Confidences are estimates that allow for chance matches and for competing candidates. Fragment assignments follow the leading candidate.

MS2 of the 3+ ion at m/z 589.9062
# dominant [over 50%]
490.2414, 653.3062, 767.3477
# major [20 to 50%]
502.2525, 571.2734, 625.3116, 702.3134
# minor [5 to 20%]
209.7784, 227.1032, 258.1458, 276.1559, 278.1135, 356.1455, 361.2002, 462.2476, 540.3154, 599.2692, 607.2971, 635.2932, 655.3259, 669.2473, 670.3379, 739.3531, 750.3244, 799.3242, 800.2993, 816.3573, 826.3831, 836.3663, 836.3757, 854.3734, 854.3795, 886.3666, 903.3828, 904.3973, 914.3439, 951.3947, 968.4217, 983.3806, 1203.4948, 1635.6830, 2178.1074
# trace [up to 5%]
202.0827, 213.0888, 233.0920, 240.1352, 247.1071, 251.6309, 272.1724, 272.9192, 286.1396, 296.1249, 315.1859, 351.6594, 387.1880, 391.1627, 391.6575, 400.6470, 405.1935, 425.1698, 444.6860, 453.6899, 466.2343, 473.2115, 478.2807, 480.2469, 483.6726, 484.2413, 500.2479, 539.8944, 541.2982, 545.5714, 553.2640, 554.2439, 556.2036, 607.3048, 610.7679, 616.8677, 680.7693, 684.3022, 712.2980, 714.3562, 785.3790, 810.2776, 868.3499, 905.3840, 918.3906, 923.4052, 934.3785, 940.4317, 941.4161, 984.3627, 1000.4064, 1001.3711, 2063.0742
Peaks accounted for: int. NS 202.0827; int. PE 227.1032; y4²⁺ 251.6309; y2-H2O 258.1458; y2 276.1559; int. YN 278.1135; y5-H3PO4²⁺ 286.1396; y6-H3PO4²⁺ 351.6594; int. PEE 356.1455; b3 361.2002; y3-H2O 387.1880; y6²⁺ 400.6470; y3 405.1935; a4 462.2476; b4-NH3 473.2115; y4-H2O 484.2413; b4 490.2414; y4 502.2525; y5-H3PO4 571.2734; a5 625.3116; b5-H2O 635.2932; b5 653.3062; y5 669.2473; y6-H3PO4 702.3134; a6 739.3531; b6-NH3 750.3244; b6 767.3477; y6 800.2993; y7-H3PO4 816.3573; a7 826.3831; b7-H2O 836.3663; b7 854.3795; y8-H3PO4 903.3828; y7 914.3439; a8 940.4317; b8-NH3 951.3947; b8 968.4217; y8 1001.3711
Candidates, best first:
1. RFGEYNSNMS[Phospho]PEEK	99%
PTMs: phosphorylation on S10 | Mass error: -0.2 ppm | Bond coverage: 10 of 13 | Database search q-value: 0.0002 | Species: Homo sapiens | Neutral mass: 1766.697 Da | Order not fixed by the main ion series: R1-G3, E13-K14

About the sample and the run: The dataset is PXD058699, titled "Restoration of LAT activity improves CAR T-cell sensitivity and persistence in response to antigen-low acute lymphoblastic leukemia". The sample under study is from Homo sapiens. The proteins underwent trypsin digestion. Instrument of acquisition: Q Exactive HF-X. Multiply charged fragments may be listed at their singly charged m/z, since the data were charge-deconvoluted.